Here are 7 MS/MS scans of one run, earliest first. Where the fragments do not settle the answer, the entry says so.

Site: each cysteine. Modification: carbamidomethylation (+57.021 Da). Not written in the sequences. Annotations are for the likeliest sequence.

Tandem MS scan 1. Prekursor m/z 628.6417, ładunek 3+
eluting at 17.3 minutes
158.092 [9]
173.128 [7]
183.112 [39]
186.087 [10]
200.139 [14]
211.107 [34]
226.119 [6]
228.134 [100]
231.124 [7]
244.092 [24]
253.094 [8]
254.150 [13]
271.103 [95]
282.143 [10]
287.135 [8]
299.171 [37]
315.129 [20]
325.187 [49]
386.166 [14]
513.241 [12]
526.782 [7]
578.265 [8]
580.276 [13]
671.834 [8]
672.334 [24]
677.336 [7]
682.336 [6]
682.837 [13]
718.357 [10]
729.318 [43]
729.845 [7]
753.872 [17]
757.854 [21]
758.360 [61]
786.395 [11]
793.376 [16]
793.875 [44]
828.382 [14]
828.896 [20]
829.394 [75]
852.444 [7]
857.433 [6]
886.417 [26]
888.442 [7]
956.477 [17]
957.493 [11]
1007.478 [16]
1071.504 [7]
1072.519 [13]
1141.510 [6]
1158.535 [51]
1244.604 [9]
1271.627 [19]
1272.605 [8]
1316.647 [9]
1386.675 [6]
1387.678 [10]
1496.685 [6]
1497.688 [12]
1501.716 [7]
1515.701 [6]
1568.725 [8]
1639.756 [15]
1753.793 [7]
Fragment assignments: nothing assigned
Match: not identified

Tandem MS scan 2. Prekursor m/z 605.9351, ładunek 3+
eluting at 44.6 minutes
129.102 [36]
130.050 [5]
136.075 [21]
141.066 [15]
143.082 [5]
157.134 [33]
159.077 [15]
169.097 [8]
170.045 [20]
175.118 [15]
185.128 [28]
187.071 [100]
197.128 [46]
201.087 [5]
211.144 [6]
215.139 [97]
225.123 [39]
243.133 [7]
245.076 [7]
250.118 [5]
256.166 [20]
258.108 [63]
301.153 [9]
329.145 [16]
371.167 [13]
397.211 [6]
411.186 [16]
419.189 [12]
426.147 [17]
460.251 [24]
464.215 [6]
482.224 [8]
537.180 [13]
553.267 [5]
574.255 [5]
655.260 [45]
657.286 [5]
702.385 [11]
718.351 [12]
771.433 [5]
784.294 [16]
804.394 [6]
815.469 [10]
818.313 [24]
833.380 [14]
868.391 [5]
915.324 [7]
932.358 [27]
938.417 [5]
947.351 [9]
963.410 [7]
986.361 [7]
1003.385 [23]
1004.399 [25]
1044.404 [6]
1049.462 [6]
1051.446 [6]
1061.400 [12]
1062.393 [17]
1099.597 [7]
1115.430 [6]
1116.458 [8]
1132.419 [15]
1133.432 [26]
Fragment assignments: nothing assigned
Match: no peptide assigned

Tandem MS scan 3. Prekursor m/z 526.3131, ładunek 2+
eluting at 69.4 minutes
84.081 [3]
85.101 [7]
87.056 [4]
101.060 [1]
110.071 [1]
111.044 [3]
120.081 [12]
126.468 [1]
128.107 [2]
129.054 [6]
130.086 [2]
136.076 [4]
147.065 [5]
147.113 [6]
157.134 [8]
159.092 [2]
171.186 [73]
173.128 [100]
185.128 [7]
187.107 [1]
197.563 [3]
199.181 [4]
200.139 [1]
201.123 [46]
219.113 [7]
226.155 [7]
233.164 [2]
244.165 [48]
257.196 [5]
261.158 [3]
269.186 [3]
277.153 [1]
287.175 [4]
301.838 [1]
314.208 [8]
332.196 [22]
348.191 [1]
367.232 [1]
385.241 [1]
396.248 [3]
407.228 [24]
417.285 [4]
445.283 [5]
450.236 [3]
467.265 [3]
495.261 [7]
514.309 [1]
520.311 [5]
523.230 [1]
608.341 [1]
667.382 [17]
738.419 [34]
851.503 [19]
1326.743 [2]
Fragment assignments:
  173.128 a2+
  201.123 b2+
  738.419 y7+
  851.503 y8+
  120.081 immonium F
  314.208 b3+
  219.113 int FA
  147.113 y1+
  417.285 y4+
  84.081 immonium K-NH3
  130.086 y1-NH3+
  200.139 y2-H2O+
Match: TVLSSFAKAK
P(correct): 30%

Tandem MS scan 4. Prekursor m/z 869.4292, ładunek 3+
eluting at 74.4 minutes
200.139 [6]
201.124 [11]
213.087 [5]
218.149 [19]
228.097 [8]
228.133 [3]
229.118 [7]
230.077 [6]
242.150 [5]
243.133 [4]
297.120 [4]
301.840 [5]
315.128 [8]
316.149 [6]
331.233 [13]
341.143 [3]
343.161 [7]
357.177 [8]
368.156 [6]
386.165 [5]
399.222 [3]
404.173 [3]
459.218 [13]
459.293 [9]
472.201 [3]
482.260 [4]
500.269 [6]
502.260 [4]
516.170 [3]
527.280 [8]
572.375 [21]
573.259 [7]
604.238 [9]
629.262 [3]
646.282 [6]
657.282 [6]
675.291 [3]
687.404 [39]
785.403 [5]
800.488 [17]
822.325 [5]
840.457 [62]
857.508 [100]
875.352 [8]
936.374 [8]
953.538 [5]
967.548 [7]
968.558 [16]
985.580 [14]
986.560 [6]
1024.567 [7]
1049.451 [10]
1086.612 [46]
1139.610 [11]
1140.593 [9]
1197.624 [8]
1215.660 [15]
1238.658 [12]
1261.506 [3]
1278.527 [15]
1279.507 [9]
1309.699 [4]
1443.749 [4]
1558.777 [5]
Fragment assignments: nothing assigned
Match: none found
Several fragments fit a peptide of similar m/z: ASSSANGVM(+15.99)NINDLETQGIDLQIAK/3 at m/z 869.10, with y2+ 218.149, y3+ 331.233, y4+ 459.293, y5+ 572.375, y6+ 687.404, y7+ 800.488, y8+ 857.508, y10+ 1086.612, y11+ 1215.660

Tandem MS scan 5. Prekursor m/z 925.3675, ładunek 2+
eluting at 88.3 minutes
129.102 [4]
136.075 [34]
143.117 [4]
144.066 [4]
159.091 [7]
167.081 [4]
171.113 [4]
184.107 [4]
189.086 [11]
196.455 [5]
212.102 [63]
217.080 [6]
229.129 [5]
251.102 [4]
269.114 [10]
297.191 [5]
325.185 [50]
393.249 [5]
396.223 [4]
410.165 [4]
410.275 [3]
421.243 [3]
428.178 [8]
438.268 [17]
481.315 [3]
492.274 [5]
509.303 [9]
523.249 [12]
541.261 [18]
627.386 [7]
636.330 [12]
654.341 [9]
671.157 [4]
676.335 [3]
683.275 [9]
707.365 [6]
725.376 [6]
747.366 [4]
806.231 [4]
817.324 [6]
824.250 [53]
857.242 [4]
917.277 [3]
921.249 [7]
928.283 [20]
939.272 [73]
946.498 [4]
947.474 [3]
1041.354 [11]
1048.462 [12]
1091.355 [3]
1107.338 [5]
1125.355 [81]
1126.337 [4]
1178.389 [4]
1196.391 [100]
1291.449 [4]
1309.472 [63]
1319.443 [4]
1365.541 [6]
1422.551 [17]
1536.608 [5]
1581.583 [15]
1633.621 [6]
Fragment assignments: nothing assigned
Match: none found

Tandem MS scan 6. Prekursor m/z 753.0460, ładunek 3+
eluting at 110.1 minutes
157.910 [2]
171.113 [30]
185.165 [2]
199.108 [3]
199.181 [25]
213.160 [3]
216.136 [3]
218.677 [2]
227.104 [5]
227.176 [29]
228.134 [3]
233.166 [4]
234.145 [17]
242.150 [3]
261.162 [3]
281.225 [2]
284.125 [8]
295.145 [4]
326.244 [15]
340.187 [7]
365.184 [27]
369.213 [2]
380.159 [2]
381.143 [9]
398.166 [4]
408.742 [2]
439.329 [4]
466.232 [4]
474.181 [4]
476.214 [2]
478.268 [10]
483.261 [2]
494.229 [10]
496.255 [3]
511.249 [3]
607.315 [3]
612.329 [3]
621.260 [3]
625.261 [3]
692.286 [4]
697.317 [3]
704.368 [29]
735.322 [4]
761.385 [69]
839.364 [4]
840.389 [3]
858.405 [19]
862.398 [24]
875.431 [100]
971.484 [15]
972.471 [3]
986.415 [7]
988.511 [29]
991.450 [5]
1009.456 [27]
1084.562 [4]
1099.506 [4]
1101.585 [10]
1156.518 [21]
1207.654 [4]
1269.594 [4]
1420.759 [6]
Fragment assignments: nothing assigned
Match: unknown

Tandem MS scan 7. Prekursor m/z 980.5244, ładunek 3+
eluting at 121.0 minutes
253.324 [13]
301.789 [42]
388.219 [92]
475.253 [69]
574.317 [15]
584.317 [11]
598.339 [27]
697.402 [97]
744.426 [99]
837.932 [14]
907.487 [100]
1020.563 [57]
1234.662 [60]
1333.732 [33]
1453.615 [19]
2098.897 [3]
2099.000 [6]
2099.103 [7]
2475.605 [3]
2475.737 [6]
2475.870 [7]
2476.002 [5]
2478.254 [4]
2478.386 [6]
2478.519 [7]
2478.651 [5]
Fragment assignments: nothing assigned
Match: not identified
Several fragments fit a peptide of similar m/z: AVVWAGLPSQENGNALVDVLYGLVSPSGK/3 at m/z 980.85, with y4+ 388.219, y5+ 475.253, y6+ 574.317, b6+ 584.317, b7+ 697.402, y8+ 744.426, y9+ 907.487, y12+ 1234.662, y13+ 1333.732

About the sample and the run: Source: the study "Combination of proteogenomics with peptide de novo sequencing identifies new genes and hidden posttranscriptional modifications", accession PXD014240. The sample was sourced from Sordaria macrospora. Sample details: strain: R19027 (wild type); genotype: wild type; genome: PRJNA391581; material: mycelium; time: 7 days; medium: BMM liquid medium; method: trypsin digestion, pH 8. Protease for the digest: trypsin.